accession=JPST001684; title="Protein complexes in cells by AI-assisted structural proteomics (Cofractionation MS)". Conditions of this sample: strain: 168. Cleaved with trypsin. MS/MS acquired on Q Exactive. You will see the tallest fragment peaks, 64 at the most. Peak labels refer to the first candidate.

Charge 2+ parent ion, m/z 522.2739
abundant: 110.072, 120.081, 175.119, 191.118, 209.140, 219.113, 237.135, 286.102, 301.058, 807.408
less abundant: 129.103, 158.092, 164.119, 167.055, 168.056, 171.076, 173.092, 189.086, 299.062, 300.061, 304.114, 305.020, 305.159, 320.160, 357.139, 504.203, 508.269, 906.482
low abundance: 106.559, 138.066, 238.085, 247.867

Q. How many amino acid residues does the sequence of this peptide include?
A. A total of 8 residues.

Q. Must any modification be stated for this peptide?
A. None.

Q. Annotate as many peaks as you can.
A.
y1 +R	175.119
y3 +WF	508.269
y6 +AID	807.408
y7 +V	906.482
b2 +HV	237.135
y1-NH3	158.092
y2-NH3	305.159
a2	209.140
imm H	110.072
imm F	120.081

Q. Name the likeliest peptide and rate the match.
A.
1. HVAIDWFR | 99%

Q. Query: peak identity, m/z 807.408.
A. The peak at m/z 807.408 is the ion y6, which here means the last 6 residues (AIDWFR), charge 1+.